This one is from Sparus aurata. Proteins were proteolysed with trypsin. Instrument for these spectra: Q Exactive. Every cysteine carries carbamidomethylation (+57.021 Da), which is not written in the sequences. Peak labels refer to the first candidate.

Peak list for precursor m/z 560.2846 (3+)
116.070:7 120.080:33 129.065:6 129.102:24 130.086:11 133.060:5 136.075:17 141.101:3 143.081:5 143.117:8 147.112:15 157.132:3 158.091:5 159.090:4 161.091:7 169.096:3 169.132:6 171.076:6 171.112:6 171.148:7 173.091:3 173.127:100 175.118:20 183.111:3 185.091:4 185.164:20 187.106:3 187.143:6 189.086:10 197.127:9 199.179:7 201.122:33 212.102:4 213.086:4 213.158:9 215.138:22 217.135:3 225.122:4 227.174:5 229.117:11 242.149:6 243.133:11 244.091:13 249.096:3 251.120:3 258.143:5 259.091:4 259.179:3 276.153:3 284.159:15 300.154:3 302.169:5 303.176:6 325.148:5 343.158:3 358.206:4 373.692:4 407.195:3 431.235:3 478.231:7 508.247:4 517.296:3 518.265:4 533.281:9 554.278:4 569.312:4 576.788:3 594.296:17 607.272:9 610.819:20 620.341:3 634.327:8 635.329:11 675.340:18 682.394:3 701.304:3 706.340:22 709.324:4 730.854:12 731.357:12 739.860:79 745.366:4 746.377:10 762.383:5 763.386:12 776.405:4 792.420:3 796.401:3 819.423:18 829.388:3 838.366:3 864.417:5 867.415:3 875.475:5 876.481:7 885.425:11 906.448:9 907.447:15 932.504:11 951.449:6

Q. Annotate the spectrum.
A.
mz,ion
175.118,y1 +R
303.176,y3 +AG
431.235,y4 +Q
594.296,y5 +Y
709.324,y6 +D
838.366,y7 +E
951.449,y8 +L
554.278,y9^2 +R
610.819,y10^2 +L
675.340,y11^2 +E
739.860,y12^2 +E
796.401,y13^2 +L
201.122,b2 +SL
158.091,y1-17
730.854,y12-18^2
183.111,b2-18
173.127,a2
302.169,a3
136.075,Imm-Y
731.357,y12-18^2 M+1

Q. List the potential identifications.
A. SLEELRLEDYQAGR
Posterior probability: 0.99

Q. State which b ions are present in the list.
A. b2.

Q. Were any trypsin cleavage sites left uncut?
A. Cleavage did not occur after R6; the total is 1.